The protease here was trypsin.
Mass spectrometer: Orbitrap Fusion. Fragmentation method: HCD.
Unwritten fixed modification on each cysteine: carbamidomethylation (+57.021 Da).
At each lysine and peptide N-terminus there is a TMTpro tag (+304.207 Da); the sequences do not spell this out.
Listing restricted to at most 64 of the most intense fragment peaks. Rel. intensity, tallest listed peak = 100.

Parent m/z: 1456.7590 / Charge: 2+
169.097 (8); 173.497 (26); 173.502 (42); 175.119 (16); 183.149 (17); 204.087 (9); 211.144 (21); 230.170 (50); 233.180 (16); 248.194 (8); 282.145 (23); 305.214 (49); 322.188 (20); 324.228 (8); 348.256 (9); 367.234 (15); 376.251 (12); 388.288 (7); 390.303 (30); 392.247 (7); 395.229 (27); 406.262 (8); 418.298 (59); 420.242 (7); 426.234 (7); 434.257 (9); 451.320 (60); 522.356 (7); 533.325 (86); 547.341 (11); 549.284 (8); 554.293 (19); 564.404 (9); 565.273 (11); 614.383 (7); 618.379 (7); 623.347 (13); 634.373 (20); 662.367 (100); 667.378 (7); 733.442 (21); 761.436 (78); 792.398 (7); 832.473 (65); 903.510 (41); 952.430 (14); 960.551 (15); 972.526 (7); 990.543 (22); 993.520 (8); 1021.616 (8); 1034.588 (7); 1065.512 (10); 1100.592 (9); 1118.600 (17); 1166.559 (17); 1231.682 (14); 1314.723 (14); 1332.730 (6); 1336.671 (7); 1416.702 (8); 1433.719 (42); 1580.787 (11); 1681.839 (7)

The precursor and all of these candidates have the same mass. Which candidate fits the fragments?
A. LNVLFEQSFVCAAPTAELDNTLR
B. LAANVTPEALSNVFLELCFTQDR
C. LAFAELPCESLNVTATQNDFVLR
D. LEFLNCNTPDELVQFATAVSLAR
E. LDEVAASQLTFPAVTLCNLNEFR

Answer: E (LDEVAASQLTFPAVTLCNLNEFR). Series b and y, matched ions: 2 for A, 2 for B, 2 for C, 3 for D and 21 for E.

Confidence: high, 99%
Explained peaks:
m/z 169.10: int(PA)
m/z 175.12: y1
m/z 305.21: intact tag
m/z 322.19: y2
m/z 390.30: a1
m/z 418.30: b1
m/z 533.33: b2
m/z 565.27: y4
m/z 634.37: a3
m/z 662.37: b3
m/z 733.44: a4
m/z 761.44: b4
m/z 792.40: y6
m/z 832.47: b5
m/z 903.51: b6
m/z 952.43: y7
m/z 972.53: b7-H2O
m/z 990.54: b7
m/z 1065.51: y8
m/z 1100.59: b8-H2O
m/z 1118.60: b8
m/z 1166.56: y9
m/z 1231.68: b9
m/z 1314.72: b10-H2O
m/z 1332.73: b10
m/z 1336.67: y11
m/z 1416.70: y12-NH3
m/z 1433.72: y12
m/z 1580.79: y13
m/z 1681.84: y14